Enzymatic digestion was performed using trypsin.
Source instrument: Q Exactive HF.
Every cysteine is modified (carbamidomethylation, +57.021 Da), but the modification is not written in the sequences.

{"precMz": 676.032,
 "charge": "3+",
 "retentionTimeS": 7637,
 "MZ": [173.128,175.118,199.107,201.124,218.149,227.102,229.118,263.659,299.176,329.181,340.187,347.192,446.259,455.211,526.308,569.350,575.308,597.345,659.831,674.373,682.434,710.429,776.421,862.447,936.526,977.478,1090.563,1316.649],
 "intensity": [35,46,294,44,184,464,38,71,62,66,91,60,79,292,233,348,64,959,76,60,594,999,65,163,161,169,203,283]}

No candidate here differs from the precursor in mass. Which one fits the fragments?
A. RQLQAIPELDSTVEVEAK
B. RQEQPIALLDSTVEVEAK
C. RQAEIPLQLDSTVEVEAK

Choice A (RQLQAIPELDSTVEVEAK).

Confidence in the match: 99%
Identified fragments:
218.149,y2
347.192,y3
446.259,y4
575.308,y5
674.373,y6
862.447,y8
977.478,y9
1090.563,y10
1316.649,y12
526.308,b4
263.659,b4^2+
597.345,b5
299.176,b5^2+
710.429,b6
936.526,b8
201.124,y2-NH3
329.181,y3-H2O
569.350,a5
682.434,a6
199.107,int. PE-CO
227.102,int. PE
229.118,int. LD
340.187,int. IPE
455.211,int. PELD